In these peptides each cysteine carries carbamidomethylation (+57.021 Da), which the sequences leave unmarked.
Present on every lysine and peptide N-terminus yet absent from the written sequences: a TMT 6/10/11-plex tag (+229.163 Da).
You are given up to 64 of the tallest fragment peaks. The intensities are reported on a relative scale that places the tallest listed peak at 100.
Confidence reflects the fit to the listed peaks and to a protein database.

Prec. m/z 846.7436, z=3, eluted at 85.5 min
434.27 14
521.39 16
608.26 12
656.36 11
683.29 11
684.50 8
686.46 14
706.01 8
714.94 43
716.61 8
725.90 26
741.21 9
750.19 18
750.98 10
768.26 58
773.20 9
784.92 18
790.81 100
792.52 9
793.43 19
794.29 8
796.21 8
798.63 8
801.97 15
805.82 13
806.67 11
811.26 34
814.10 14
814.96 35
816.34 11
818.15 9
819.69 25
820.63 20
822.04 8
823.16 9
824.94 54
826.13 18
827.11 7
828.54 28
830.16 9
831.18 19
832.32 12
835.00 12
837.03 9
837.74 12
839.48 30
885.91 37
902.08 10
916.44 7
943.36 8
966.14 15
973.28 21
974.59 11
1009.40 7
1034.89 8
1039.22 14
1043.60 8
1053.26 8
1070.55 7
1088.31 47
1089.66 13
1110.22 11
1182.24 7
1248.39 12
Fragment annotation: {"y6": 768.26, "b9": 1088.31, "b13^2": 714.94, "b17^2": 885.91, "y7": 839.48, "y14^2": 725.90, "b8": 973.28, "y6-H2O or b14^2": 750.19, "b15-H2O^2": 784.92, "y4": 521.39, "b18^2": 966.14, "y9": 1039.22, "y3": 434.27, "b5": 686.46, "y5": 608.26, "b12-H2O^2": 656.36, "b6": 773.20, "b13-H2O^2": 706.01, "b20^2": 1053.26, "b9-H2O": 1070.55, "b19^2": 1009.40}
Sequence: SLGQASEADPSGVASIACSSCVR (confident)
Chemical formula: C99[13C]4H173N30[15N]O39S2 | Theoretical neutral mass: 2537.2053 Da | Cleavages seen: 11 of 22 | Protein: Apoptosis regulatory protein Siva (SIVA1, O15304) | Protein's organism: Homo sapiens | Precursor neutral mass: 2537.209 Da

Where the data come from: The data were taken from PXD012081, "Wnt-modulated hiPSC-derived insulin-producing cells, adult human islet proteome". Organism(s): Homo sapiens. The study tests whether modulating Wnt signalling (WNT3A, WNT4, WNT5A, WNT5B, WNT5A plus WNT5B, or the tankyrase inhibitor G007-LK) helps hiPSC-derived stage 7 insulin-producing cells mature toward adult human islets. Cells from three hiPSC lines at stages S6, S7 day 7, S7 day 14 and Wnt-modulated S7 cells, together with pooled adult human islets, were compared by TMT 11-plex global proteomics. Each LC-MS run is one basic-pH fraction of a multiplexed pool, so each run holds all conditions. Protein cleavage by trypsin. The instrument was Orbitrap Fusion, and the fragmentation method was CID. MS2 resolution: low (0.5 m/z tolerance).